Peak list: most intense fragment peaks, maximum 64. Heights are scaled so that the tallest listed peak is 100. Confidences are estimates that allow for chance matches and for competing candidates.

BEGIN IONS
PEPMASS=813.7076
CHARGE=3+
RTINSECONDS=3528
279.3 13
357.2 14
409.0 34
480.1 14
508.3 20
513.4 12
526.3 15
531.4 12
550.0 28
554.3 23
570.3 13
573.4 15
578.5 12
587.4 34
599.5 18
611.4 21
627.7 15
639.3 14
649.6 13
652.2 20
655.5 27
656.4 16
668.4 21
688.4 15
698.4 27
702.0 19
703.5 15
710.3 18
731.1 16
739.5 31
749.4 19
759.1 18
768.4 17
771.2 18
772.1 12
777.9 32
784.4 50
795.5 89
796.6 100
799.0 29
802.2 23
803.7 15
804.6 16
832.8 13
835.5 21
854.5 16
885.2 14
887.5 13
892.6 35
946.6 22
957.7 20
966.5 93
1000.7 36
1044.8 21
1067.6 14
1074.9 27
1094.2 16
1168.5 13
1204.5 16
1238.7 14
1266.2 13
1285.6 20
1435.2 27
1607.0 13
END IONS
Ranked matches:
1. GFFGVFDGDGADVGPGGAPGSDAIEK (prob. 90%)
Elemental formula: C108H155N27O38
Calculated mass: 2438.1026 Da
Precursor mass error: -0.7 ppm
Matched intensity: 25%
Bond coverage: 9 of 25
Measured neutral mass: 2438.101 Da
Order not fixed by the main ion series: G1-F3, G4-V5, G8-D9, G10-D12, P15-G17, A18-K26
Ions assigned:
mz,ion
409.0,b4 or y8 2+
508.3,b5
550.0,y12 2+
578.5,y13 2+
627.7,y14 2+
655.5,b6
739.5,b16-H2O 2+
749.4,y17 2+
835.5,y19 2+
887.5,y9
892.6,y20 2+
966.5,y21 2+
1044.8,y23 2+

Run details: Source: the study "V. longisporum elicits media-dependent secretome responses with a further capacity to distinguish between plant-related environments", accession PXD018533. Sample organism: Verticillium longisporum. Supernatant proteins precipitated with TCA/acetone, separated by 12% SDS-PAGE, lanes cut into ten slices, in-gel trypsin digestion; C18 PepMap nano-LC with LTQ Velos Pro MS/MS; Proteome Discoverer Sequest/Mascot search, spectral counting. Recorded for this sample: strain: Vl43; material: culture supernatant (exoproteome); medium: simulated xylem medium; time: 4 days in test medium after 4 days pre-culture. The proteins underwent trypsin digestion. Instrument: LTQ Orbitrap Velos (fragmentation by CID). Fragments were measured at unit resolution, so match them within 0.5 m/z.